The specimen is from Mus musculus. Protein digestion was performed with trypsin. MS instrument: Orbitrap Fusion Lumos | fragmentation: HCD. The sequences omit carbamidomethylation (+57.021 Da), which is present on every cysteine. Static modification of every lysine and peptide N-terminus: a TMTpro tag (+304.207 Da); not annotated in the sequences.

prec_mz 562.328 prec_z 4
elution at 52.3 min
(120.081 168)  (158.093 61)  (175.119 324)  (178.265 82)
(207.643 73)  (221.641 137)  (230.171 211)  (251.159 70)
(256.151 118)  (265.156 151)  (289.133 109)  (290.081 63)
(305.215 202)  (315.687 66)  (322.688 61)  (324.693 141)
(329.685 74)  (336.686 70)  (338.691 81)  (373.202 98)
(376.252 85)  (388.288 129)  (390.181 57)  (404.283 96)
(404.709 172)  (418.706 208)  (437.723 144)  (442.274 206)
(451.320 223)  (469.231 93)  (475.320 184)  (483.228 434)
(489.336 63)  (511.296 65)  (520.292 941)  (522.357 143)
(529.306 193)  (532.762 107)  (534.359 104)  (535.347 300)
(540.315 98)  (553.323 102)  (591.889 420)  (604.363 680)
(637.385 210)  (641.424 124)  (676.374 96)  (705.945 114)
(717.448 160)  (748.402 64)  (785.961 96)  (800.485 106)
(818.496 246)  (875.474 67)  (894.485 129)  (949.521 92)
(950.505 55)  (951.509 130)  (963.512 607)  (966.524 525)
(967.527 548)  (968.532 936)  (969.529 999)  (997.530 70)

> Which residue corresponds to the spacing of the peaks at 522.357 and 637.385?
The observed gap, 115.028, agrees with the residue mass of aspartate (D), 115.027.

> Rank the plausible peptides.
HSFCEVLKDAK (firm)

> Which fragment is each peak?
imm F	120.081
b1^2	221.641
b2-H2O^2	256.151
b2^2	265.156
whole tag	305.215
b3-H2O^2	329.685
b3^2	338.691
b4^2	418.706
b1	442.274
y1	451.320
b5^2	483.228
b2-H2O	511.296
y2	522.357
b2	529.306
b6^2	532.762
y4^2	535.347
y5^2	591.889
y3	637.385
y6^2	641.424
b3	676.374
y7^2	705.945
y8^2	785.961

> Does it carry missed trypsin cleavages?
Uncut after K8; total 1.

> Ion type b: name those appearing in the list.
b1, b2, b3, b4, b5 and b6.